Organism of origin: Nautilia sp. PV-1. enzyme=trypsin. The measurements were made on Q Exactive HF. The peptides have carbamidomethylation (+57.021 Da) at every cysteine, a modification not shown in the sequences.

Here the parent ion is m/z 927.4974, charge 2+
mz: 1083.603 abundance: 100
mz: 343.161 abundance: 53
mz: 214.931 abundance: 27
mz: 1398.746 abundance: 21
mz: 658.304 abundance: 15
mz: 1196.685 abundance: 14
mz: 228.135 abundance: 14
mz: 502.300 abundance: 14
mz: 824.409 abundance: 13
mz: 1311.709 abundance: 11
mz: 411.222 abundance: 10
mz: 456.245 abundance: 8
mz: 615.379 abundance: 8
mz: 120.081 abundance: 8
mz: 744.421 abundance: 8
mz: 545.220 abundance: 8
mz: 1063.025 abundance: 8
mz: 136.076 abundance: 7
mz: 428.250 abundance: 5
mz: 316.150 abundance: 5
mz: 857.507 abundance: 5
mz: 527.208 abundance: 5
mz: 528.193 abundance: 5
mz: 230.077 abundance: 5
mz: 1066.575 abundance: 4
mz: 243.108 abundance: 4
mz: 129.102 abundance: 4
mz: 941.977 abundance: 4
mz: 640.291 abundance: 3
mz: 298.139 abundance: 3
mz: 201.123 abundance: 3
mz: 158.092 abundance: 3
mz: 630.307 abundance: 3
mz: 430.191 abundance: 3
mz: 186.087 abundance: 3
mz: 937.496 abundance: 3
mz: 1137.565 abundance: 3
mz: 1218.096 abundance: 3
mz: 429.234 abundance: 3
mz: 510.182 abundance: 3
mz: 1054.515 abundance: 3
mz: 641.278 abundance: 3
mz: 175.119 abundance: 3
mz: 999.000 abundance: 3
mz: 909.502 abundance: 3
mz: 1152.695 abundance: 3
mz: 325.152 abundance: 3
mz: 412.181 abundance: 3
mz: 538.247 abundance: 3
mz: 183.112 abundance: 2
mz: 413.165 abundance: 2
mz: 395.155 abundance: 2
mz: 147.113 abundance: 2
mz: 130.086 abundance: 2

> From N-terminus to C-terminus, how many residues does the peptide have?
16 residues.

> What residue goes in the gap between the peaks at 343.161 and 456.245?
Between the peaks lies a gap of 113.084, matching leucine or isoleucine (L/I), for which the residue mass is 113.084.

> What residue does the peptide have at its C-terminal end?
K, lysine.

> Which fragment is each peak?
1083.603 y9, 343.161 b3, 1398.746 y12, 658.304 b6, 1196.685 y10, 228.135 b2, 502.300 y4, 1311.709 y11, 456.245 b4, 615.379 y5, 744.421 y6, 428.250 a4, 316.150 int DLS, 857.507 y7, 230.077 int ND, 1066.575 y9-NH3, 243.108 int NQ, 129.102 y1-H2O, 640.291 b6-H2O, 298.139 int DLS-H2O, 201.123 int LS, 630.307 a6, 430.191 int NDLS, 429.234 int LSDL, 641.278 b6-NH3, 325.152 b3-H2O, 183.112 int LS-H2O, 147.113 y1, 130.086 y1-NH3

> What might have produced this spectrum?
INDLSDLPEIELNQIK, very high, 99%